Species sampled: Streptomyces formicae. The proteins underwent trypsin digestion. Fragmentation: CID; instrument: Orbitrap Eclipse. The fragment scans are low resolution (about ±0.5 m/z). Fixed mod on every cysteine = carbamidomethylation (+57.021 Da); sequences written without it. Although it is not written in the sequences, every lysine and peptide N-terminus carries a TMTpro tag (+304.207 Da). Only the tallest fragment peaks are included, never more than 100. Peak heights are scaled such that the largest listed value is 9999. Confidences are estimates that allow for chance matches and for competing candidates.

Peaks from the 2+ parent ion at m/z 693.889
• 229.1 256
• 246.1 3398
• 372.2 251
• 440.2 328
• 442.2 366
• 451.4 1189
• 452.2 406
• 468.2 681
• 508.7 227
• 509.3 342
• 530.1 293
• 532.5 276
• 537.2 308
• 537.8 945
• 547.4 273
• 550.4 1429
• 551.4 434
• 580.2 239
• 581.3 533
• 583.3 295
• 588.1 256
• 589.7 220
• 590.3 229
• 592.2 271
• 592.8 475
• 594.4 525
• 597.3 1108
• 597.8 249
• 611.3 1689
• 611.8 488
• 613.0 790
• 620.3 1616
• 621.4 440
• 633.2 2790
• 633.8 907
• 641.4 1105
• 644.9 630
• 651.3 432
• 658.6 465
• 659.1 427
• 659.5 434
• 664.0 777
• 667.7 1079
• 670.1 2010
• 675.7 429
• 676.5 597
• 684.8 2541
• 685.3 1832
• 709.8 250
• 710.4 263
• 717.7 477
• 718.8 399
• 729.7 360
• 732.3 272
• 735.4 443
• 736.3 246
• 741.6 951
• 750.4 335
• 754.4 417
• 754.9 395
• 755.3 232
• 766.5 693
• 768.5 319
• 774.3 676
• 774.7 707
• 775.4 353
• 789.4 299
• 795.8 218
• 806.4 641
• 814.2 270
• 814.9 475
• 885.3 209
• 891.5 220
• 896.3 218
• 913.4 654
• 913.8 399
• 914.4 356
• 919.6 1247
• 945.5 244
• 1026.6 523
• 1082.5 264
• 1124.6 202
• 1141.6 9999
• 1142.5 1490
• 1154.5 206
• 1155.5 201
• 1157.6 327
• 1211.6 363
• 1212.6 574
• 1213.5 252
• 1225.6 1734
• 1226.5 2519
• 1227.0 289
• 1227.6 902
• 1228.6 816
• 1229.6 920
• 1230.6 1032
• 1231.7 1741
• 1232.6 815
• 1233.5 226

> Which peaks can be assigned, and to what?
246.1 [y2] | 806.4 [y7] | 919.6 [y8] | 468.2 [b1] | 581.3 [b2] | 766.5 [b4] | 913.4 [b5] | 1026.6 [b6] | 1141.6 [b7] | 1212.6 [b8] | 789.4 [y7-NH3] | 451.4 [y8-H2O++] | 1124.6 [b7-NH3] | 440.2 [a1] | 684.8 [prec-H2O++] | 1142.5 [b7 M+1] | 1213.5 [b8 M+1]

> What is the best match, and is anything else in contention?
1. YLNAFLDAR	very strong

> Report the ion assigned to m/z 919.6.
m/z 919.6 is identified as y8, representing the last 8 residues (LNAFLDAR), charge 1+.

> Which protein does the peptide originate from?
Chitosanase (KY5_6563c, A0A291QIP2), residues 228 to 236.

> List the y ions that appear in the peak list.
y2, y7 and y8.